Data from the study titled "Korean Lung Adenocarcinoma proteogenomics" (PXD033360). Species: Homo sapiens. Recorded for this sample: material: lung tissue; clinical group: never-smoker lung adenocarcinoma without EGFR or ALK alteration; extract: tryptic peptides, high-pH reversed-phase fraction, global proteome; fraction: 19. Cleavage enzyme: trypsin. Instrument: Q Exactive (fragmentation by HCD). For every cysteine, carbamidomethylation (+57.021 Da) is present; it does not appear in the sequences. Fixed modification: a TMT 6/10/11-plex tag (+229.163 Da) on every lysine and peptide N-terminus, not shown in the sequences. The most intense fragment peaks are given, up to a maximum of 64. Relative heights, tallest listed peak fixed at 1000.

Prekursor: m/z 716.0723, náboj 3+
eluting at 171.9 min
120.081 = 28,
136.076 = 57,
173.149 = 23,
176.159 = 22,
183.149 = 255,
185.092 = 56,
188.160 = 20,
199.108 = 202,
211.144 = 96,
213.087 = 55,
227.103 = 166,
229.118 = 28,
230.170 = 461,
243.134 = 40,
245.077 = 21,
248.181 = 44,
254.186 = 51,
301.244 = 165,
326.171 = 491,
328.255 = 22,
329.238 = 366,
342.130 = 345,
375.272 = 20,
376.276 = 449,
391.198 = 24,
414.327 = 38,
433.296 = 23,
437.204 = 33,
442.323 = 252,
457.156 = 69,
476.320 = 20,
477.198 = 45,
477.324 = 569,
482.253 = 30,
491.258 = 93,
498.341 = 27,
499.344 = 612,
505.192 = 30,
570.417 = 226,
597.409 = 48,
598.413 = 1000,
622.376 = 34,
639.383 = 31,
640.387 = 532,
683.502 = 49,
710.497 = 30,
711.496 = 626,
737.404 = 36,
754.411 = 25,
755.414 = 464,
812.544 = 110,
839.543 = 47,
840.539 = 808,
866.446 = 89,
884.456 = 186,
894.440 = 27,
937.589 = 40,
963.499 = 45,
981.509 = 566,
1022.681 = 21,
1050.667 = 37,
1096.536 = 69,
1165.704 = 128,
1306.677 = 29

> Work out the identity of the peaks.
{"b_4": 598.41, "b_6": 840.54, "b_5": 711.50, "b_3": 499.34, "y_2": 477.32, "y_6": 981.51, "y_3": 640.39, "internal-PLD": 326.17, "y_4": 755.41, "cleaved tag": 230.17, "y_1": 376.28, "b_1": 329.24, "internal-DPE": 342.13, "internal-PL-CO": 183.15, "b_2": 442.32, "a_4": 570.42, "internal-EP-CO": 199.11, "y_5": 884.46, "internal-EP": 227.10, "a_1": 301.24, "b_9": 1165.70, "a_6": 812.54, "internal-PL": 211.14, "y_6 2+": 491.26, "y_5-H2O": 866.45, "internal-DPED": 457.16, "y_7": 1096.54, "Y immonium": 136.08, "internal-DP-CO": 185.09, "internal-DP": 213.09, "a_5": 683.50, "y_6-H2O": 963.50, "internal-LE": 243.13, "b_7": 937.59, "a_2": 414.33, "b_8": 1050.67, "y_4-H2O": 737.40, "y_3-H2O": 622.38, "internal-PEDY": 505.19, "y_6-H2O 2+": 482.25, "y_9": 1306.68, "internal-LD": 229.12, "a_8": 1022.68, "internal-ED": 245.08}

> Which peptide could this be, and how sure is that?
VIGVLEPLDPEDYTK - secure, 99%